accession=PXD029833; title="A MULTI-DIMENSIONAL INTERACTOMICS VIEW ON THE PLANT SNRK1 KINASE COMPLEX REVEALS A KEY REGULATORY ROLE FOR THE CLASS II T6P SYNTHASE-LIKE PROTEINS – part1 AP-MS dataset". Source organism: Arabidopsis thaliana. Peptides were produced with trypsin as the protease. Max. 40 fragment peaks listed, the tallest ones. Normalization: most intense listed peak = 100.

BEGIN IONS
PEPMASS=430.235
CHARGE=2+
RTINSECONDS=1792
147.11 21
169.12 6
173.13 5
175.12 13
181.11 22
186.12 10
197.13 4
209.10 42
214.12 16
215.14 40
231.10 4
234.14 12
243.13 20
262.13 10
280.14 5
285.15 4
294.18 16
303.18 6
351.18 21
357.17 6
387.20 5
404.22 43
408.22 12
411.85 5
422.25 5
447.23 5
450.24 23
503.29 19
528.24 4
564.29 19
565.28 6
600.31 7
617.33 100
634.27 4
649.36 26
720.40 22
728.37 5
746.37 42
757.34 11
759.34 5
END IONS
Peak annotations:
y1: 175.12
internal-NV-CO: 186.12
internal-NV: 214.12
a2: 215.14
b2: 243.13
y3: 303.18
b3: 357.17
y4-NH3: 387.20
y4: 404.22
y5: 503.29
y6-NH3: 600.31
y6: 617.33
y7-H2O: 728.37
y7: 746.37
Candidate: LENVTAGR [near certain]
Mods: none
Calculated mass: 858.4559 Da
Intensity explained: 51%
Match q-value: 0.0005
Measured neutral mass: 858.455 Da
Further peaks fit a co-eluting peptide: HAAAVNFK (2+), giving y1 147.11, b2 209.10, b3 280.14, y2 294.18, b4 351.18, y3 408.22, b5 450.24, b6 564.29, y6 649.36, y7 720.40